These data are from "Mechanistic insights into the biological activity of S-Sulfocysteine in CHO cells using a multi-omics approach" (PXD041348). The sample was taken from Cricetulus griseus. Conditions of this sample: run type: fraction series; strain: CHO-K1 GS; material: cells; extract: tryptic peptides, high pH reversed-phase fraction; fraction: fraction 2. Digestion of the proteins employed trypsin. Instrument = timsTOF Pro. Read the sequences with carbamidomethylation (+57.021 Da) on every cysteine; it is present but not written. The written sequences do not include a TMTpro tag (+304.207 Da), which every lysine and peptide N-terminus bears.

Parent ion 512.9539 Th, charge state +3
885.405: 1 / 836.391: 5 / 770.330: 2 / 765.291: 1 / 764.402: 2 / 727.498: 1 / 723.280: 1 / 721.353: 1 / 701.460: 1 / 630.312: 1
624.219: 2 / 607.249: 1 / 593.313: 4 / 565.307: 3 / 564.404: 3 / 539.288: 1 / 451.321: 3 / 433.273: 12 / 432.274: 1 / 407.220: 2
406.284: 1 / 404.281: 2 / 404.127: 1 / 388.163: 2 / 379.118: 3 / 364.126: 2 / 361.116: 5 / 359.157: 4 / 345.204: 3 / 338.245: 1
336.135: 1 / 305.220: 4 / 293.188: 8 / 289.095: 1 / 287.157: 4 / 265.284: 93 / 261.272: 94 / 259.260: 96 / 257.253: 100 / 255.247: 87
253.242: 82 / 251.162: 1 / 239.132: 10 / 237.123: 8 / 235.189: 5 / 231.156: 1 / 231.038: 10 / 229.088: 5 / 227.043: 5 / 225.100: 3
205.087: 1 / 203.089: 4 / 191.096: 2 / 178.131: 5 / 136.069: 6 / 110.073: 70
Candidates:
  QCQDHLK - very likely
Chemical formula: C53[13C]14H111N15[15N]4O19S | Monoisotopic mass: 1535.8375 Da | Mass error: +1.5 ppm | Intensity explained: 13% | Bond coverage: 6 of 6 | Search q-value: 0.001 | From protein: Active regulator of SIRT1 (Rps19bp1, G3IHE1) | Position in protein: 69-75 | Observed mass: 1535.840 Da
Labelled peaks:
mz,ion
110.07,H immonium
433.27,b1
451.32,y1
564.40,y2
565.31,a2
593.31,b2
701.46,y3
721.35,b3
836.39,b4